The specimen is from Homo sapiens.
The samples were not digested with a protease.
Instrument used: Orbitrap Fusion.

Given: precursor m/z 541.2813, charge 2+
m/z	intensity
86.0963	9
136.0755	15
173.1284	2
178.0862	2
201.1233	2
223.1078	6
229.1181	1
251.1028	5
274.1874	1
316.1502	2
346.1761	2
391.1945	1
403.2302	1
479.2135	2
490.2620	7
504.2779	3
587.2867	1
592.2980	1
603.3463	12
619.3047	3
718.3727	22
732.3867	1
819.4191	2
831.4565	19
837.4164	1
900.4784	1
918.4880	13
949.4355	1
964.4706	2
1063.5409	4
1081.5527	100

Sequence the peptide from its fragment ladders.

Precursor record: m/z 541.2813 | charge 2+ | neutral mass 1080.548 Da.

y ladder, read from the C-terminal end, beginning with water plus a proton (19.018):
y2 274.1874: +255.1696 = possibly R + V (order not shown)
y3 403.2302: +129.0428 = E
y4 490.2620: +87.0318 = S
y5 603.3463: +113.0843 = L/I
y6 718.3727: +115.0264 = D
y7 831.4565: +113.0838 = L/I
y8 918.4880: +87.0315 = S
From the last y ion up to MH+: 163.07 = Y

b ladder (N-terminus first), start = proton (1.007):
b2 251.1028: +250.0955 = possibly C + F, or S + Y (order not shown)
b4 479.2135: +228.1107 = possibly D + L/I, or E + V, or M + P (order not shown)
b5 592.2980: +113.0845 = L/I
b ion 964.4706: +372.1726 = maybe W + W
Step from the last b ion to MH+ less water: 99.07 = V

The complement of y 274.1874 lies 156.10 from b 964.4706: R

Match = YSIDLSERV, mass (calc.) = 1080.545 Da. Telling L from I takes more than these masses.

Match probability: 0.99
Matched peaks: {"Imm-L/I": 86.0963, "Imm-Y": 136.0755, "SI-CO internal": 173.1284, "SI internal": 201.1233, "a2": 223.1078, "ID internal": 229.1181, "b2": 251.1028, "y2": 274.1874, "SID internal": 316.1502, "b3-H2O": 346.1761, "y3": 403.2302, "b4": 479.2135, "y4": 490.2620, "b5": 592.2980, "y5": 603.3463, "y6": 718.3727, "y7": 831.4565, "y8-H2O": 900.4784, "y8": 918.4880, "b8": 964.4706, "p": 1081.5527}